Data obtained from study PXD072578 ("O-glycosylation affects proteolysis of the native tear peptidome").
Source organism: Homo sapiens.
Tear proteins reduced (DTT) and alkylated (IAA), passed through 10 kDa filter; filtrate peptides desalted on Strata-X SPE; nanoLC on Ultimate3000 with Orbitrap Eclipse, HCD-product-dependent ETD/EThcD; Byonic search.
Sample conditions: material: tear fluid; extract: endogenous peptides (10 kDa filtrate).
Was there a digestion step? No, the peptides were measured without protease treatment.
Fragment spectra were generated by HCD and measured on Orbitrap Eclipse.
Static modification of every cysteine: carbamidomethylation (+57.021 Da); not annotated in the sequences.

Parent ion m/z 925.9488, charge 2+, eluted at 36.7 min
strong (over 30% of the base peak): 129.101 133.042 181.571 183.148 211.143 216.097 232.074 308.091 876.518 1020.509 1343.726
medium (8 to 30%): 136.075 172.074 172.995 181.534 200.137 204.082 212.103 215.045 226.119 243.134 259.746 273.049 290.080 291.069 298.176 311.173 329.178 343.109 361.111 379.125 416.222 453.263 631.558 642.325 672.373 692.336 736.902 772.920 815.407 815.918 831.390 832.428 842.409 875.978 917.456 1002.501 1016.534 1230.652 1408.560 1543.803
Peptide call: TNLKKCSTSPLLEACE, probability 99%
Modified residues: only the fixed ones | Theoretical neutral mass: 1849.8914 Da | Matched intensity: 58% | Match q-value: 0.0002 | Stretches of unproven order: T1-N2, K4-S7, T8-S9, P10-L11, C15-E16
What each peak is: 308.091 (y2 +CE) | 379.125 (y3 +A) | 831.390 (y7) | 216.097 (b2 +TN) | 329.178 (b3 +L) | 832.428 (b7) | 1020.509 (b9 +TS) | 1230.652 (b11 +PL) | 1343.726 (b12 +L) | 672.373 (b12 2+) | 736.902 (b13 2+ +E) | 1543.803 (b14 +A) | 290.080 (y2-H2O) | 361.111 (y3-H2O) | 311.173 (b3-H2O) | 815.407 (b7-NH3) | 1002.501 (b9-H2O) | 917.456 (prec-NH3 2+) | 183.148 (int. PL-CO) | 211.143 (int. PL) | 232.074 (int. AC) | 243.134 (int. LE) | 298.176 (int. SPL) | 133.042 (immonium C(cam))